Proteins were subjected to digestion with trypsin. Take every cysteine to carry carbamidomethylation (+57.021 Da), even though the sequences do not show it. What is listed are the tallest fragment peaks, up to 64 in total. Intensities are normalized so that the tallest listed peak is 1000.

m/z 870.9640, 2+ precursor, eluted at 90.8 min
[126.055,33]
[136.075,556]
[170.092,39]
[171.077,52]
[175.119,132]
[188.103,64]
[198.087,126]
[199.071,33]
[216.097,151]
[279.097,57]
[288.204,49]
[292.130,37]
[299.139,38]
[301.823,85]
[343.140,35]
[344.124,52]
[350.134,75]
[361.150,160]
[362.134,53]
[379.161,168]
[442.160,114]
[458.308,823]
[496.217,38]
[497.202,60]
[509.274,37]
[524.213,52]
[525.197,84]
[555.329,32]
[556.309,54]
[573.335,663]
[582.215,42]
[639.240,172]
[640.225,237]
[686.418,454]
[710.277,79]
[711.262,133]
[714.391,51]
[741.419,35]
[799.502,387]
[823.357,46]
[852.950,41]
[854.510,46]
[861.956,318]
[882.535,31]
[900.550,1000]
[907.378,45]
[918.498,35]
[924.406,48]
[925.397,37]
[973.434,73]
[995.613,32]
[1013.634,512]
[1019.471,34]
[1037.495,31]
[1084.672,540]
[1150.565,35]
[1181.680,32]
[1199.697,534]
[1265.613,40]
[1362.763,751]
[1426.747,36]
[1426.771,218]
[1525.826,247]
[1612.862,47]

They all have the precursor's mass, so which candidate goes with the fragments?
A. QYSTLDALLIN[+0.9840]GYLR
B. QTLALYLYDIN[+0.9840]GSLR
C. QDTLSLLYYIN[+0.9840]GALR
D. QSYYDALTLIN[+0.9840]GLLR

(D)
The matched b and y ions number 6 for A, 3 for B, 3 for C and 15 for D.

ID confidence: 99%
Fragment matches:
175.119 y1
288.204 y2
458.308 y4
573.335 y5
686.418 y6
799.502 y7
900.550 y8
1013.634 y9
1084.672 y10
1199.697 y11
1362.763 y12
1525.826 y13
1612.862 y14
216.097 b2
379.161 b3
556.309 y5-NH3
882.535 y8-H2O
1181.680 y11-H2O
198.087 b2-H2O
199.071 b2-NH3
361.150 b3-H2O
362.134 b3-NH3
524.213 b4-H2O
525.197 b4-NH3
639.240 b5-H2O
640.225 b5-NH3
710.277 b6-H2O
711.262 b6-NH3
823.357 b7-H2O
924.406 b8-H2O
925.397 b8-NH3
1037.495 b9-H2O
1265.613 b11-H2O
188.103 a2
861.956 p-H2O 2+
279.097 internal-YD
350.134 internal-YDA
442.160 internal-YYD
136.075 immonium Y